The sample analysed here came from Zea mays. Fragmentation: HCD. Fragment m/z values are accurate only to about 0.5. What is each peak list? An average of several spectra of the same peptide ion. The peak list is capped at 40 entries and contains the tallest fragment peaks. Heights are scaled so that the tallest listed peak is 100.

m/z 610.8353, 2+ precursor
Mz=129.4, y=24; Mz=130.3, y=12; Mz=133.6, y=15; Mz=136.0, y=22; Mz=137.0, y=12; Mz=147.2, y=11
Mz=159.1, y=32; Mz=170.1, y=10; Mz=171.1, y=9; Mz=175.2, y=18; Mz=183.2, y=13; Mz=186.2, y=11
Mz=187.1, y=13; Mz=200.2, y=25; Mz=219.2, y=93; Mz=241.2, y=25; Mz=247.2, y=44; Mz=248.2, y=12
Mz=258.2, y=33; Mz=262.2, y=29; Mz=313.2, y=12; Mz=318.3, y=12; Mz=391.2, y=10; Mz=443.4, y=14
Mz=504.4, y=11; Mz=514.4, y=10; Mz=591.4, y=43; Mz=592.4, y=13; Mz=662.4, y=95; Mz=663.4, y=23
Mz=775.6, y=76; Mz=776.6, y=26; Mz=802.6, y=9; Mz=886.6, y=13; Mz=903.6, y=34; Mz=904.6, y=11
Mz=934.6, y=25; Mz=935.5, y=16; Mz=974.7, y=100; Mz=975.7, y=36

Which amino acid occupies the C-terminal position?
Arginine, symbol R.

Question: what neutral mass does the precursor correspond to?
The value is 1219.656 Da, the product of (m/z − 1.00728) and 2.

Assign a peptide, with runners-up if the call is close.
FVAQLASLESR
Conf.: 0.99

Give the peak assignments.
y1 = 175.2, a2 = 219.2, b2 = 247.2, y2 = 262.2, b3 = 318.3, y3 = 391.2, y8-H2O++ = 443.4, y4 = 504.4, y5 = 591.4, y5 M+1 = 592.4, y6 = 662.4, y6 M+1 = 663.4, y7 = 775.6, y7 M+1 = 776.6, a8 = 802.6, y8 = 903.6, y8 M+1 = 904.6, y9 = 974.7, y9 M+1 = 975.7

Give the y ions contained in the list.
y1, y2, y3, y4, y5, y6, y7, y8 and y9.

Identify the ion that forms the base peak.
Peak m/z 974.7 -> y9: the last 9 residues (AQLASLESR), charge 1+.

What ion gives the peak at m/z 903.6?
For m/z 903.6, the assignment is y8: the last 8 residues (QLASLESR), charge 1+.

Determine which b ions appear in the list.
b2 and b3.